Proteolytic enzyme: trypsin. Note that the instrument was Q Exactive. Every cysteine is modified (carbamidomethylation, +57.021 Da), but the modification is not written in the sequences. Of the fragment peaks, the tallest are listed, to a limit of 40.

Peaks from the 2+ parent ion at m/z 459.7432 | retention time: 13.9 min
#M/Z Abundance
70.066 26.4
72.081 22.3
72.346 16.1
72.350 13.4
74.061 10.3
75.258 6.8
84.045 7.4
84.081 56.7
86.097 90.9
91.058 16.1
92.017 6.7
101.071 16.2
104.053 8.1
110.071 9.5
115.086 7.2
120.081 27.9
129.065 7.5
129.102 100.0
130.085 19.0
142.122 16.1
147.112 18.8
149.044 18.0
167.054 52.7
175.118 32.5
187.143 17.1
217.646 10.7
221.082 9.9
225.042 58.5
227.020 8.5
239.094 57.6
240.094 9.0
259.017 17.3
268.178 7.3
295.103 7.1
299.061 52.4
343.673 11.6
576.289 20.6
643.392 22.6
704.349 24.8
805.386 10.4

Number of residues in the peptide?
It has 7 residues.

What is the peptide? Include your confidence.
1. LTQCQLR	confident, 98%

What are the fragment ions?
74.06 → imm(T)
84.05 → imm(Q-17)
86.10 → imm(L/I)
101.07 → imm(Q)
175.12 → y1
187.14 → a2
576.29 → y4
704.35 → y5
805.39 → y6

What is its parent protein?
Uncharacterized protein (NITMOv2_0350, A0A0K2G753), residues 109 to 115.